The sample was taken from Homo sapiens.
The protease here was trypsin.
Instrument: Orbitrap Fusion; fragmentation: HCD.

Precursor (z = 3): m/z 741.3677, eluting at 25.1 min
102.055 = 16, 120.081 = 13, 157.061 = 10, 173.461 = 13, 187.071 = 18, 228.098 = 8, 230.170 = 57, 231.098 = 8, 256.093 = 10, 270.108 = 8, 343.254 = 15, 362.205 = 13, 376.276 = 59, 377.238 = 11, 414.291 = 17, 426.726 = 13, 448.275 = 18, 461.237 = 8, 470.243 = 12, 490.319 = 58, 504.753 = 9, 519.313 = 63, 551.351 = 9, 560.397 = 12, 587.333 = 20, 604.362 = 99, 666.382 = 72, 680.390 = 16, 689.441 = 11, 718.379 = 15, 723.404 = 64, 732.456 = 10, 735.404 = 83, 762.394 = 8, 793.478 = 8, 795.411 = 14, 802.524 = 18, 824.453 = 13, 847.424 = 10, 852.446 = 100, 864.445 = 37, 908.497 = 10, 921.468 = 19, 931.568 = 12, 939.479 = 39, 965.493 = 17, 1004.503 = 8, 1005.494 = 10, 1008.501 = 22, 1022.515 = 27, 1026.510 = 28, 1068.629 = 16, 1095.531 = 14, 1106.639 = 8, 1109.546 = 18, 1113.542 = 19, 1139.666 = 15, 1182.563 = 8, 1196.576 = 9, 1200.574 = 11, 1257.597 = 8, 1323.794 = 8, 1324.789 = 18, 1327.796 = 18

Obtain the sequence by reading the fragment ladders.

The precursor sits at m/z 741.3677 with charge 3+, so the neutral mass is 2221.081 Da.

The y series goes from the C-terminus, and its starting value is water plus a proton (19.018):
y1 376.276: +357.258 = K(+229.16)
y2 490.319: +114.043 = N
y3 604.362: +114.043 = N
y4 735.404: +131.042 = M
y5 864.445: +129.041 = E
y6 965.493: +101.048 = T
y7 1022.515: +57.022 = G
y8 1109.546: +87.031 = S
y9 1196.576: +87.030 = S
Final y -> MH+: 1025.51 = a stretch that the mass alone does not identify

b ions in order from the N-terminus, measured from a proton (1.007):
b1 377.238: +376.231 = F with the terminal +229.16
b2 448.275: +71.037 = A
b3 519.313: +71.038 = A
b4 666.382: +147.069 = F
b5 723.404: +57.022 = G
b6 852.446: +129.042 = E
b7 939.479: +87.033 = S
b8 1026.510: +87.031 = S
b9 1113.542: +87.032 = S
b10 1200.574: +87.032 = S
b11 1257.597: +57.023 = G

matched_peptide = [TMT6plex]-FAAFGESSSSGTEMNNK[TMT6plex]; calculated_mass = 2221.073 Da.

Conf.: high
Peak identities: 102.055 imm(E), 120.081 imm(F), 187.071 GE internal, 230.170 tag ion, 231.098 TE internal, 376.276 y1, 377.238 b1, 448.275 b2, 490.319 y2, 519.313 b3, 587.333 y3-17, 604.362 y3, 666.382 b4, 718.379 y4-17, 723.404 b5, 735.404 y4, 824.453 a6, 847.424 y5-17, 852.446 b6, 864.445 y5, 921.468 b7-18, 939.479 b7, 965.493 y6, 1004.503 y7-18, 1005.494 y7-17, 1008.501 b8-18, 1022.515 y7, 1026.510 b8, 1095.531 b9-18, 1109.546 y8, 1113.542 b9, 1182.563 b10-18, 1196.576 y9, 1200.574 b10, 1257.597 b11